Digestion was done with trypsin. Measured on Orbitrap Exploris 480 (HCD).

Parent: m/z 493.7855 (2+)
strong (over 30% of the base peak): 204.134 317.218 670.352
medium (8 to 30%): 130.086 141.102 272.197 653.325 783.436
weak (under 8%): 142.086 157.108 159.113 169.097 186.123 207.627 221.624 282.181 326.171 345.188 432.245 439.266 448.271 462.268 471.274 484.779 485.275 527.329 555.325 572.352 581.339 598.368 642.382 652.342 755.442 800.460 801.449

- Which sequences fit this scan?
  DRLGIDLGK, 98%

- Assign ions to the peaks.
  204.134 -> y2 +GK, 317.218 -> y3 +L, 432.245 -> y4 +D, 221.624 -> b4(2+), 555.325 -> b5 +I, 670.352 -> b6 +D, 783.436 -> b7 +L, 130.086 -> y1-NH3, 186.123 -> y2-H2O, 652.342 -> b6-H2O, 653.325 -> b6-NH3, 527.329 -> a5, 755.442 -> a7, 484.779 -> prec-H2O(2+), 485.275 -> prec-NH3(2+)